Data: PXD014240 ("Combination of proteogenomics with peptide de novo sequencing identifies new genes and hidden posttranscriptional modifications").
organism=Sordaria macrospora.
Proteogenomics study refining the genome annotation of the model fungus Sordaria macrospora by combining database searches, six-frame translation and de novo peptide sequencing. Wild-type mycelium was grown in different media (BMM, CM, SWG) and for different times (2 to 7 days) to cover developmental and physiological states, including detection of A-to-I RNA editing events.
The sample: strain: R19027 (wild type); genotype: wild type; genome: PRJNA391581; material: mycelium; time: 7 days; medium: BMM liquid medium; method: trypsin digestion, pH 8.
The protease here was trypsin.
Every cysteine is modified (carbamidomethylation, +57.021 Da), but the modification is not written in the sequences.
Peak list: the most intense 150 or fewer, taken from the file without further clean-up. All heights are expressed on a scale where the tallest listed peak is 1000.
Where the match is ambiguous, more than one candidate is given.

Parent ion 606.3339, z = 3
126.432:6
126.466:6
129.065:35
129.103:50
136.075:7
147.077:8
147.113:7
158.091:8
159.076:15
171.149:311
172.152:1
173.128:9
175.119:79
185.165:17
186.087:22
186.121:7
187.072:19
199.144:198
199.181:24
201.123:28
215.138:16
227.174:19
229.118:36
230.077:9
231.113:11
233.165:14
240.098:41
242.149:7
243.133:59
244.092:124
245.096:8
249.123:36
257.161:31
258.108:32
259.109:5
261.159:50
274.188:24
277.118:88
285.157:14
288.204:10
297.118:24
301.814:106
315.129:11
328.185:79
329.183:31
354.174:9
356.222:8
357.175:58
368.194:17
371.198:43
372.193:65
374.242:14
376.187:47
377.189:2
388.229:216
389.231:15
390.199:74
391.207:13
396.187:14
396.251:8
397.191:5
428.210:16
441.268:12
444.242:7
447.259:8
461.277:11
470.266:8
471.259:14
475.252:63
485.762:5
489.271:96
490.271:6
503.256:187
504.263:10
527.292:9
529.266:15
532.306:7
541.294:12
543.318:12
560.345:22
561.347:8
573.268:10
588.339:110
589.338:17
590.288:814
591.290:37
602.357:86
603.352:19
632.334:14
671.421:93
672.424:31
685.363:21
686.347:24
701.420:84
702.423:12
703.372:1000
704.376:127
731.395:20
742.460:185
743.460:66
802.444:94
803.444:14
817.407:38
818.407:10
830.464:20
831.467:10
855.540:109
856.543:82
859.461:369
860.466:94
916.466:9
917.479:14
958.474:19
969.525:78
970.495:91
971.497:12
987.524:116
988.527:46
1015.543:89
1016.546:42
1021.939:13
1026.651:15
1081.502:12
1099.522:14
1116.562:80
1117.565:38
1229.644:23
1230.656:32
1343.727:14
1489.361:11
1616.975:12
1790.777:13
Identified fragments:
175.119 y_1 +R
274.188 y_2 +V
388.229 y_3 +N
503.256 y_4 +D
590.288 y_5 +S
703.372 y_6 +L
802.444 y_7 +V
859.461 y_8 +G
987.524 y_9 +Q
1116.562 y_10 +E
1229.644 y_11 +L
199.144 b_2 +VV
328.185 b_3 +E
475.252 b_4 +F
588.339 b_5 +L
701.420 b_6 +L
830.464 b_7 +E
1015.543 b_9 +QG
158.091 y_1-NH3
257.161 y_2-NH3
685.363 y_6-H2O
686.347 y_6-NH3
970.495 y_9-NH3
171.149 a_2
447.259 a_4
560.345 a_5
173.128 LS-CO internal
186.087 QG internal
199.181 LL-CO internal
201.123 LS internal
215.138 LE-CO internal
227.174 LL internal
229.118 VE internal
230.077 DN internal
233.165 FL-CO internal
240.098 EQ-H2O internal
243.133 LE internal
249.123 EF-CO internal
258.108 EQ internal
259.109 EF-H2O internal
261.159 FL internal
277.118 EF internal
285.157 QGV internal
297.118 EQG-H2O internal
315.129 EQG internal
372.193 EFL-H2O internal
374.242 FLL internal
376.187 VEF internal
390.199 EFL internal
428.210 LEQG internal
489.271 VEFL internal
172.152 a_2 M+1
377.189 VEF internal M+1
389.231 y_3 M+1
490.271 VEFL internal M+1
504.263 y_4 M+1
561.347 a_5 M+1
589.338 b_5 M+1
591.290 y_5 M+1
702.423 b_6 M+1
704.376 y_6 M+1
803.444 y_7 M+1
831.467 b_7 M+1
860.466 y_8 M+1
971.497 y_9-NH3 M+1
988.527 y_9 M+1
1016.546 b_9 M+1
1117.565 y_10 M+1
1230.656 y_11 M+1
Proposed sequence: VVEFLLEQGVLSDNVR [99%]
Molecular formula: C81H133N21O26 | Precursor error: +3.7 ppm | Bond coverage: 14 of 15 | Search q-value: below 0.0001 | Protein match: NAD(P)-binding protein (SMACR_07893, A0A8S8ZHY4) | Protein positions: 119-134 | Taxon: Sordaria macrospora | Observed mass: 1815.980 Da | Order not fixed by the main ion series: none
Likely interfering peptide: DAGLIAGLNVLR/2 at m/z 606.36, with b_2 187.072, b_3 244.092, y_2 288.204, b_4 357.175, b_6 541.294, y_6 671.421, y_7 742.460, y_8 855.540